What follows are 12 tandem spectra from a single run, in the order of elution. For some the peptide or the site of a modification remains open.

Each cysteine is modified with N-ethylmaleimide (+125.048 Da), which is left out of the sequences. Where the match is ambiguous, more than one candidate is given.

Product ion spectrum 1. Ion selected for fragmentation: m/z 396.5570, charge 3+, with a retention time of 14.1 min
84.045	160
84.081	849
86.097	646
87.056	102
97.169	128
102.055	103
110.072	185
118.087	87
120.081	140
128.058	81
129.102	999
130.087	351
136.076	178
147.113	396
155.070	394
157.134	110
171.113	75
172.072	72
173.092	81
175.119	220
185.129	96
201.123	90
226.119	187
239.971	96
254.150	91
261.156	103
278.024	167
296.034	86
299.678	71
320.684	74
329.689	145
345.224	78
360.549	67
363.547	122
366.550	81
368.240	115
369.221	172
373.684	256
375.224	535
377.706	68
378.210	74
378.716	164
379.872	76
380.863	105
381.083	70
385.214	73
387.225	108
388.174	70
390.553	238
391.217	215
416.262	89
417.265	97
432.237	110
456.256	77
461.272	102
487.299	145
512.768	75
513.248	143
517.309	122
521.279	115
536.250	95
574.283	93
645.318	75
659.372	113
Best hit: M[Oxidation]RKPPTTVNK
Confidence: likely
Explained peaks: 84.081 (imm K-NH3), 87.056 (imm N), 129.102 (y1-H2O), 130.087 (y1-NH3), 147.113 (y1), 261.156 (y2), 368.240 (b3-CH4SO), 375.224 (p-CH4SO 3+), 378.716 (y7 2+), 390.553 (p-H2O 3+), 432.237 (b3), 461.272 (y4), 512.768 (b9-NH3 2+), 521.279 (b9 2+), 659.372 (y6)
Apparently also in the isolation window: GGGTTAAVR (2+), giving 172.072 (b3), 175.119 (y1), 345.224 (y3), 416.262 (y4), 517.309 (y5)

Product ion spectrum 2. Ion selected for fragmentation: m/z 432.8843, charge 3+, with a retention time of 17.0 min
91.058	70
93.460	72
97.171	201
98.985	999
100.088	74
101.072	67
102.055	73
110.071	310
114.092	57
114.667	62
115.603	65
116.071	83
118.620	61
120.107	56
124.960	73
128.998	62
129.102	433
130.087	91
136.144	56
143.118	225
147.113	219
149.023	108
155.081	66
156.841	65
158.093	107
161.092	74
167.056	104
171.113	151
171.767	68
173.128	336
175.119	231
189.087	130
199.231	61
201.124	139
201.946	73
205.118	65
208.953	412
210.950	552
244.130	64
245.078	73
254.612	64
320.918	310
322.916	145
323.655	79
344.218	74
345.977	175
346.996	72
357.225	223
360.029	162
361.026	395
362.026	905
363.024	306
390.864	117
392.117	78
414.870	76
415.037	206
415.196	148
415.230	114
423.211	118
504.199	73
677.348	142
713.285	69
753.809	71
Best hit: unidentified

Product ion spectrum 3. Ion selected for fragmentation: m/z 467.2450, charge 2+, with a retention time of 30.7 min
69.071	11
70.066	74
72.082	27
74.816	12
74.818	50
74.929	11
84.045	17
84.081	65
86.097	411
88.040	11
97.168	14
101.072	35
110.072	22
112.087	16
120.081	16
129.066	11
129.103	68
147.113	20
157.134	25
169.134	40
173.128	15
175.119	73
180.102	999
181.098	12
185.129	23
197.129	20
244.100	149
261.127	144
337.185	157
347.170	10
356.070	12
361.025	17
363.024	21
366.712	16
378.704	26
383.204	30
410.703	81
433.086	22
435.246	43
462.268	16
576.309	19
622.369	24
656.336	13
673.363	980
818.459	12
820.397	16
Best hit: IM[Oxidation]PNSTVR
Confidence: very likely
Modifications: oxidation on M2 | Calculated monoisotopic mass: 932.4750 Da | Order taken from the database: S5-V7
Explained peaks: 70.066 (imm P), 72.082 (imm V), 86.097 (imm L/I), 112.087 (imm R-NH3), 175.119 (y1), 197.129 (b2-CH4SO), 261.127 (b2), 337.185 (y6 2+), 378.704 (y7-CH4SO 2+), 410.703 (y7 2+), 435.246 (p-CH4SO 2+), 462.268 (y4), 576.309 (y5), 656.336 (y6-NH3), 673.363 (y6), 820.397 (y7)

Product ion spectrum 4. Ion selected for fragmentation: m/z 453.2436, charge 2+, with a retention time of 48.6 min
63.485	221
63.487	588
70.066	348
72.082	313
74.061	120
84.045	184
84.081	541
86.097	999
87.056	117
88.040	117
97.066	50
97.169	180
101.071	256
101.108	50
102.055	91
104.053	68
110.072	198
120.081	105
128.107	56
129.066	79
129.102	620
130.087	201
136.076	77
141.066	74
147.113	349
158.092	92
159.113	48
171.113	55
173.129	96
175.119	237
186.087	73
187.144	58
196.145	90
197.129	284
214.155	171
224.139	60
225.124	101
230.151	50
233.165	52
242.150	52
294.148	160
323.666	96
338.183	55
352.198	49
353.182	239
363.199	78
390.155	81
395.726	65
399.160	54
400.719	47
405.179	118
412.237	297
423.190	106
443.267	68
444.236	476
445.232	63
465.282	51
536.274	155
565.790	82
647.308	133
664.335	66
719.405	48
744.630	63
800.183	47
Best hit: QLQIEM[Oxidation]K
Confidence: very likely
Modifications: oxidation on M6 | Calculated monoisotopic mass: 904.4688 Da | Order taken from the database: Q1-L2
Explained peaks: 84.045 (imm E-H2O), 84.081 (imm K-NH3), 86.097 (imm L/I), 101.071 (a1), 101.108 (imm K), 102.055 (imm E), 104.053 (imm M), 129.102 (y1-H2O), 130.087 (y1-NH3), 147.113 (y1), 214.155 (a2), 224.139 (b2-H2O), 225.124 (b2-NH3), 230.151 (y2-CH4SO), 242.150 (b2), 294.148 (y2), 323.666 (y5-H2O 2+), 352.198 (b3-H2O), 353.182 (b3-NH3), 405.179 (y3-H2O), 423.190 (y3), 444.236 (p-H2O 2+), 465.282 (b4-H2O), 536.274 (y4), 647.308 (y5-NH3), 664.335 (y5)

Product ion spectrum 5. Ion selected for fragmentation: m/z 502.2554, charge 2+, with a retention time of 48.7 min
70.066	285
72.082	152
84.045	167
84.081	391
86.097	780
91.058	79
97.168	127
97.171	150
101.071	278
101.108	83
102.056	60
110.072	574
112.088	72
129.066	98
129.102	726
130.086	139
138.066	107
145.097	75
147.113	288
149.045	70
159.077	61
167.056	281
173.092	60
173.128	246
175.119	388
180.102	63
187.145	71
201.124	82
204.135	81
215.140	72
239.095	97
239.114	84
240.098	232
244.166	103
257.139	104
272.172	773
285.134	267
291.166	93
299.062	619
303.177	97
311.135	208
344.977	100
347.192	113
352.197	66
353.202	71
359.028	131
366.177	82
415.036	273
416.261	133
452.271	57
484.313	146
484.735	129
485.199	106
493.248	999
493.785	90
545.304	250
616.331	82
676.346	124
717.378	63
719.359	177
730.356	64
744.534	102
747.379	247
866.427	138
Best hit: QQAMELQR
Confidence: very likely
Modifications: none | Calculated monoisotopic mass: 1002.4917 Da | Order taken from the database: none
Explained peaks: 84.045 (imm E-H2O), 86.097 (imm L/I), 101.071 (a1), 102.056 (imm E), 112.088 (imm R-NH3), 175.119 (y1), 239.114 (b2-H2O), 240.098 (b2-NH3), 303.177 (y2), 311.135 (b3-NH3), 416.261 (y3), 493.248 (p-H2O 2+), 545.304 (y4), 676.346 (y5), 730.356 (y6-NH3), 747.379 (y6)

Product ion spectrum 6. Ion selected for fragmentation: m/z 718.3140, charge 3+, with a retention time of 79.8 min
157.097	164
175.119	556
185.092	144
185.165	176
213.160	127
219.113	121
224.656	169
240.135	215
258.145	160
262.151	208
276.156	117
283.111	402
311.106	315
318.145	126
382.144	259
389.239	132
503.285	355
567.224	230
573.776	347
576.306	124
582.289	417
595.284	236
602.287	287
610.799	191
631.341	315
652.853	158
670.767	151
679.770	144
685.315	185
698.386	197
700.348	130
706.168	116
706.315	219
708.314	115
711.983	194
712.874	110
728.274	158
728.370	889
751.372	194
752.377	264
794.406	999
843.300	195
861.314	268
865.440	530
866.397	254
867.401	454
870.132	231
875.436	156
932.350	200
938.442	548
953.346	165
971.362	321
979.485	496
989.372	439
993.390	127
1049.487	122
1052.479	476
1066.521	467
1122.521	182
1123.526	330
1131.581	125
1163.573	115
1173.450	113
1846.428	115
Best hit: no confident match

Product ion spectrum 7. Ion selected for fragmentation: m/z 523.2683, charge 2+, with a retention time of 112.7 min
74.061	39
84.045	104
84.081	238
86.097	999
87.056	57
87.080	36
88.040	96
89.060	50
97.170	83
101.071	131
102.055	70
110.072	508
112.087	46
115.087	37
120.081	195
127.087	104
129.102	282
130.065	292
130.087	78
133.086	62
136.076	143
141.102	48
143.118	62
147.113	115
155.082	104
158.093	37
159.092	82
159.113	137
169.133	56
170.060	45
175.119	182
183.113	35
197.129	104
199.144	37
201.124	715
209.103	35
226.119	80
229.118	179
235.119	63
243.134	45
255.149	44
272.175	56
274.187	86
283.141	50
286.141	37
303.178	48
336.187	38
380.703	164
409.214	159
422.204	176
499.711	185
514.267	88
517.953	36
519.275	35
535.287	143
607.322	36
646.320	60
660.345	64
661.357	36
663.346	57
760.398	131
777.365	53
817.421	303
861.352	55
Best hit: no reliable match

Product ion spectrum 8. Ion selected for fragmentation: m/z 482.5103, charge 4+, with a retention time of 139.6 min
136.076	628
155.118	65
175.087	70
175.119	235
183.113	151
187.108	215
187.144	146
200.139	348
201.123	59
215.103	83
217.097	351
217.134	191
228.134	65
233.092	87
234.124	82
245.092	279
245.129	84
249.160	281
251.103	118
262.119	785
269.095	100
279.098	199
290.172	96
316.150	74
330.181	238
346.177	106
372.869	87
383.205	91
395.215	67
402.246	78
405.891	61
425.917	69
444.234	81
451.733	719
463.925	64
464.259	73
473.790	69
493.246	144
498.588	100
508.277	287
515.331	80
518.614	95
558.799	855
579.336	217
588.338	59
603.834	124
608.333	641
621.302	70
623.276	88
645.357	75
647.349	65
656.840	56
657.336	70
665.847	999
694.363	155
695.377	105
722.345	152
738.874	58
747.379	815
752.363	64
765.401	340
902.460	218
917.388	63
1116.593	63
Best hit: unidentified

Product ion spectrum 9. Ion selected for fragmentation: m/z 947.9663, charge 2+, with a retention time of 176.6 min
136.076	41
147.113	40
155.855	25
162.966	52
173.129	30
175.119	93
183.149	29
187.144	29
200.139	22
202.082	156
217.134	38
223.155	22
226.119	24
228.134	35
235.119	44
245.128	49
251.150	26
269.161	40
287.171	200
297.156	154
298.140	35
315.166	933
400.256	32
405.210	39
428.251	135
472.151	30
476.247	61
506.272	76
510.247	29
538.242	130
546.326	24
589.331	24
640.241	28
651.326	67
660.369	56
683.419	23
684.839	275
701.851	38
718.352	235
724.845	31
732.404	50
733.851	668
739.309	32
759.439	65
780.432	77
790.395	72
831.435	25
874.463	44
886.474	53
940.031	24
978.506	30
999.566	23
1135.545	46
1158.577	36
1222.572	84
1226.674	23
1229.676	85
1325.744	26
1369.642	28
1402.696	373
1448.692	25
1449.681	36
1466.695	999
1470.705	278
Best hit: no confident match
A peptide near this m/z would explain some peaks: NSLIPFSNM[Oxidation]DVALATER (2+), giving 175.119 (y1), 202.082 (b2), 315.166 (b3), 405.210 (y3), 428.251 (b4), 476.247 (y4), 589.331 (y5), 660.369 (y6), 759.439 (y7), 874.463 (y8), 1135.545 (y10), 1222.572 (y11), 1369.642 (y12), 1466.695 (y13)

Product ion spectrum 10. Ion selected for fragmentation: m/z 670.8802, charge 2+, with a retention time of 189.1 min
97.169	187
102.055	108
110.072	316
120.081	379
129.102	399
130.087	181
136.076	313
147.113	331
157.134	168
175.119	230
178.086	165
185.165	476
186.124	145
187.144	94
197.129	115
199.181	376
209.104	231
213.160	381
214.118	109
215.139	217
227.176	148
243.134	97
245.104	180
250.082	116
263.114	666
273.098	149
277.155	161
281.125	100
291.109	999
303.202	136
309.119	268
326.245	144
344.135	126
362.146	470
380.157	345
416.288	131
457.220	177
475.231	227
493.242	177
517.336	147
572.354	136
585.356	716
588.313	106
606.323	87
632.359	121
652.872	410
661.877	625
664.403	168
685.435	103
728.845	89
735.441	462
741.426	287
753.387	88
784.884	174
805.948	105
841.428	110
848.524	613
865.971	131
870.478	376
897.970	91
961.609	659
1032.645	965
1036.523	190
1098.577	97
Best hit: no confident match

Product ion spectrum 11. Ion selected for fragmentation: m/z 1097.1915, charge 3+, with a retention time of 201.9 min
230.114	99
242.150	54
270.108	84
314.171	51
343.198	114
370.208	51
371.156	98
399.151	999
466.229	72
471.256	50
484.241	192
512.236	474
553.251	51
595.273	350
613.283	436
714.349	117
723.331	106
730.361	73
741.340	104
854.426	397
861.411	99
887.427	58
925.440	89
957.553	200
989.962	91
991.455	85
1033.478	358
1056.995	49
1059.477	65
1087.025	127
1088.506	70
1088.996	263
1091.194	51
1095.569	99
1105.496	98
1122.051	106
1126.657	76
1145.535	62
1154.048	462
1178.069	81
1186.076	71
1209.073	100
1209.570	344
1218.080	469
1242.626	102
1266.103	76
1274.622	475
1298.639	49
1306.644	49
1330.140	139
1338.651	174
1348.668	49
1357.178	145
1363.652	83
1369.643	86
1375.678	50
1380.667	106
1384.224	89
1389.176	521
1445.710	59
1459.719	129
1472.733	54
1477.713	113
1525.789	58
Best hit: no confident match

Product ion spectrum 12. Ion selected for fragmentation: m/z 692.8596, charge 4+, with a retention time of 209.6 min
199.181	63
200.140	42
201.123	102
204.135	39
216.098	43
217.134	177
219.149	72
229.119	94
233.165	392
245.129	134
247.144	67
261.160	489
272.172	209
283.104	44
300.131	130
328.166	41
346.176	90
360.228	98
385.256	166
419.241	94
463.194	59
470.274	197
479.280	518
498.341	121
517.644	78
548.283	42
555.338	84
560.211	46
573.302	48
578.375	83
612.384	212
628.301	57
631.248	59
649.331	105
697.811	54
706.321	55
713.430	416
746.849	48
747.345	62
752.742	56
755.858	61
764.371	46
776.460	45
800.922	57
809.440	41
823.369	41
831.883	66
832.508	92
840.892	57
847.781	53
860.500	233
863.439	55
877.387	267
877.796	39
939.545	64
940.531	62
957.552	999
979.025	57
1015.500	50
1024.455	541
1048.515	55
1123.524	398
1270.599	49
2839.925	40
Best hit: unknown

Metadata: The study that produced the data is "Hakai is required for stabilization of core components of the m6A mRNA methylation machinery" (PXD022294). Sample species: Drosophila melanogaster. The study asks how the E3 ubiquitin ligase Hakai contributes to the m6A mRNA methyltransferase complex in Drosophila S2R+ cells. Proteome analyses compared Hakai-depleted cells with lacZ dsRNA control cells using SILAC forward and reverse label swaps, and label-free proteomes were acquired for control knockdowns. Experimental condition: strain: S2R+; material: cells; genotype: control knockdown (lacZ dsRNA). Protease: trypsin. Mass spectrometer Q Exactive Plus, fragmentation HCD.